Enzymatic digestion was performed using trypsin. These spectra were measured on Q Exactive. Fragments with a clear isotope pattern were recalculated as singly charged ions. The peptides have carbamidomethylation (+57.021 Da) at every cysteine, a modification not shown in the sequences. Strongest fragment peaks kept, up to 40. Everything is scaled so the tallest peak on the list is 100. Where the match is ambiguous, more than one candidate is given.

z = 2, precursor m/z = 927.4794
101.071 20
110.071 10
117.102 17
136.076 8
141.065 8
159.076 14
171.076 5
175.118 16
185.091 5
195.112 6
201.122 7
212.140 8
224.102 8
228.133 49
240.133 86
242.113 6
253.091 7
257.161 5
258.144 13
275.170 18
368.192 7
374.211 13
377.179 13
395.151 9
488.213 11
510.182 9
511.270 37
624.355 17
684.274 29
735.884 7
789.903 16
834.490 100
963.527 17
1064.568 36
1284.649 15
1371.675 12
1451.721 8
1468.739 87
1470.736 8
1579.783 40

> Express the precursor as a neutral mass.
1852.944 Da, where the mass equals 2 times (m/z − 1.00728).

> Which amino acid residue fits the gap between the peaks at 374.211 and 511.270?
The difference is 137.059, which corresponds to histidine (H), residue mass 137.059.

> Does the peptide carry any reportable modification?
None to report.

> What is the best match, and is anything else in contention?
GTVQPSGYTEPLLHQAR (prob. 0.99)

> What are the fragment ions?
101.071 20 immonium Q
110.071 10 immonium H
117.102 17 none
136.076 8 immonium Y
141.065 8 b2-H2O
159.076 14 b2
171.076 5 none
175.118 16 y1
185.091 5 int. PS
195.112 6 none
201.122 7 int. TV
212.140 8 none
224.102 8 int. PSG-H2O
228.133 49 int. VQ
240.133 86 b3-H2O
242.113 6 int. PSG
253.091 7 none
257.161 5 none
258.144 13 b3
275.170 18 none
368.192 7 b4-H2O
374.211 13 y3
377.179 13 none
395.151 9 none
488.213 11 none
510.182 9 none
511.270 37 y4
624.355 17 y5
684.274 29 none
735.884 7 none
789.903 16 y14-H2O++
834.490 100 y7
963.527 17 y8
1064.568 36 y9
1284.649 15 y11
1371.675 12 y12
1451.721 8 y13-NH3
1468.739 87 y13
1470.736 8 none
1579.783 40 y14-NH3

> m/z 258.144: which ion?
Peak m/z 258.144 -> b3: the first 3 residues (GTV), charge 1+.

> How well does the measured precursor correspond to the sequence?
+0.6 ppm, based on a calculated m/z of 927.4789.